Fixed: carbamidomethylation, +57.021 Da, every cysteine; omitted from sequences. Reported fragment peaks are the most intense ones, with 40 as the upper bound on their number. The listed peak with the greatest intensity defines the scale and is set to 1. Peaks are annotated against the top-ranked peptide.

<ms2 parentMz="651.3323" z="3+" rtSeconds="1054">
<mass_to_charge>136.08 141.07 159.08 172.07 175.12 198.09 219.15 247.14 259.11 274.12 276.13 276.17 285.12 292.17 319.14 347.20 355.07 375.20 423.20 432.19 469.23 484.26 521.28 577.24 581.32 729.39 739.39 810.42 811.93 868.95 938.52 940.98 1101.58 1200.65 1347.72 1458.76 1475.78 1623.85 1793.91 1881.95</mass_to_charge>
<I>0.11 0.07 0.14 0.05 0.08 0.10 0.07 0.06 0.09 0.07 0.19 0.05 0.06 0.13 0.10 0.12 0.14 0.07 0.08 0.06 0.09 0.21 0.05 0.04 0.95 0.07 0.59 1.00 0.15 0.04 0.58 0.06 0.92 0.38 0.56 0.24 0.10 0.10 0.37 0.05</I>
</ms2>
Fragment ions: y1 175.12; y2 276.17; y3 347.20; y4 484.26; y5 581.32; y7 739.39; y8 810.42; y9 938.52; y10 1101.58; y11 1200.65; y12 1347.72; y13 1475.78; y14^2 811.93; y15^2 868.95; y16 1793.91; y17^2 940.98; b2 159.08; y13-17 1458.76; y13-18^2 729.39; b2-18 141.07; b3-18 198.09; internal GN 172.07; internal FV-28 219.15; internal FV 247.14; internal SGN 259.11; internal FQ 276.13; internal YK 292.17; internal GNF 319.14; internal QFV 375.20; internal FQF 423.20; immonium Y 136.08
Peptide candidates:
#1 ASGNFQFVYKASAPHATR, probability 0.99
Modified residues: none | Formula: C88H130N26O25 | Theoretical neutral mass: 1950.9700 Da | Bond coverage: 16 of 17 | From protein: Chitin-binding protein CbpD (cbpD, Q9I589) | Position in protein: 115-132 | Species: Pseudomonas aeruginosa | Precursor neutral mass: 1950.975 Da | Cleavage: one end was not made by the enzyme | Order not shown by the fragments: S12-A13

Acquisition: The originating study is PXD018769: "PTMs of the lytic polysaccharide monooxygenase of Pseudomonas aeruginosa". Sample origin: Pseudomonas aeruginosa. Experimental condition: material: purified CbpD protein. Protease for the digest: trypsin. Spectrometer: Q Exactive.